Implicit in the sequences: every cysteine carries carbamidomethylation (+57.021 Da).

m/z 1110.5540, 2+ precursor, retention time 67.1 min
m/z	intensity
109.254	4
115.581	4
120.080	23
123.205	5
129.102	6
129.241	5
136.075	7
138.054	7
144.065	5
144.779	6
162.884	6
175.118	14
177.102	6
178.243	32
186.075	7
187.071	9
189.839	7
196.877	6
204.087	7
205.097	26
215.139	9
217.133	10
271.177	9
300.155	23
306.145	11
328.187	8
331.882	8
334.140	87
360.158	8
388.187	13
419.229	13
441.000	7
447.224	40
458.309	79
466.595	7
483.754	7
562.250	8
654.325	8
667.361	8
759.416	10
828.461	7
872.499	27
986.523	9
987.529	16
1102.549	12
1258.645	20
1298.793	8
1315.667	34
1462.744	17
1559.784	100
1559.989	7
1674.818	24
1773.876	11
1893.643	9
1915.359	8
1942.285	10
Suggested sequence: FGELVDPFGGVDDLWDGIIR
Reliability: near certain, 99%
Also possible: none found
Chemical formula: C103H150N24O31 | Calculated monoisotopic mass: 2219.0899 Da | Precursor mass error: +1.6 ppm | Backbone bonds with an ion: 14 of 19 | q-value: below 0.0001 | Residues whose order the peaks leave open: F1-G2, G10-V11, W15-D16, G17-I19
Fragment matches: 120.08 = immonium F, 175.12 = y1, 177.10 = a2, 187.07 = internal GE, 205.10 = b2, 271.18 = y2-NH3, 300.16 = internal GEL, 306.15 = a3, 328.19 = internal LVD, 334.14 = b3, 360.16 = internal DPF, 419.23 = a4, 447.22 = b4, 458.31 = y4, 759.42 = y6, 872.50 = y7, 987.53 = y8, 1102.55 = y9, 1258.65 = y11, 1315.67 = y12, 1462.74 = y13, 1559.78 = y14, 1674.82 = y15, 1773.88 = y16

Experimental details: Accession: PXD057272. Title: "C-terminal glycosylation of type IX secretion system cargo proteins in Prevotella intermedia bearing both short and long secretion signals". The specimen is from Prevotella intermedia ATCC 25611 = DSM 20706. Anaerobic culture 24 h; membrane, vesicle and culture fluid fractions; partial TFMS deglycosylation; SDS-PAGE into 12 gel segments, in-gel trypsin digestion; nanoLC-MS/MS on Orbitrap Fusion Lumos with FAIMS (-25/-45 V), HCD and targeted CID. Recorded for this sample: strain: ATCC 25611; medium: brain-heart infusion and tryptic soy broth with hemin, vitamin K and cysteine; time: 24 h growth. Enzyme used for proteolysis: trypsin. The measurements were made on Orbitrap Fusion Lumos.